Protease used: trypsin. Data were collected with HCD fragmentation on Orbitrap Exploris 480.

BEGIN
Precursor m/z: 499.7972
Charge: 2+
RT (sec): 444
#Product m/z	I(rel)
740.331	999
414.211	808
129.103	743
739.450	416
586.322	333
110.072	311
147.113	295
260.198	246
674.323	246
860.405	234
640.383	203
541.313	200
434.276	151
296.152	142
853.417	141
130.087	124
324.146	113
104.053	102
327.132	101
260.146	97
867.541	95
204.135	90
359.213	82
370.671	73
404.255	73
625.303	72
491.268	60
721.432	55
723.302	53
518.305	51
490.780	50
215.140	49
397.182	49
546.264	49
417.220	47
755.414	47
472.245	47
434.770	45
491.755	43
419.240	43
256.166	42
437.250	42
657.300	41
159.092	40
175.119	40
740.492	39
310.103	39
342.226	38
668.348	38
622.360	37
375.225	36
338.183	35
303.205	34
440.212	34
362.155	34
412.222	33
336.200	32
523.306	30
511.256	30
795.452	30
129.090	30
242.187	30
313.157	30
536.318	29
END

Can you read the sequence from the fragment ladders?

The precursor has m/z 499.7972 and charge 2+, which gives a neutral mass of 997.580 Da.

y series (read from the C-terminus; start 19.018, water plus a proton):
y1 147.113: +128.095 = K
y2 204.135: +57.022 = G
y3 303.205: +99.070 = V
y4 404.255: +101.050 = T
y5 541.313: +137.058 = H
y6 640.383: +99.070 = V
y7 739.450: +99.067 = V
y8 867.541: +128.091 = K
From the final y ion to the full peptide (MH+): 131.05 = M

Starting from a proton (1.007), the b series reads from the N-terminus:
b2 260.146: +259.139 = perhaps K + M (order unknown)
b3 359.213: +99.067 = V
b 795.452: +436.239 = a gap, not read here
Taking water and the last b ion from MH+ leaves 185.12 = perhaps G + K (order unknown)

Match: MKVVHTVGK, calculated mass 997.574 Da.

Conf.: 99%
Annotated peaks: imm(M) 104.053; imm(H) 110.072; y1-H2O+ 129.103; y1-NH3+ 130.087; y1+ 147.113; y2+ 204.135; b2+ 260.146; y3+ 303.205; internal VHT 338.183; b3+ 359.213; y4+ 404.255; y8++ 434.276; internal VVHT 437.250; y5-H2O+ 523.306; y5+ 541.313; y6+ 640.383; y7-H2O+ 721.432; y7+ 739.450; b7+ 795.452; y8+ 867.541
Likely also present: HWQEQGGR (2+, m/z 499.24): y1+ 175.119; b2+ 324.146; y4+ 417.220; y5+ 546.264; y6+ 674.323; y7+ 860.405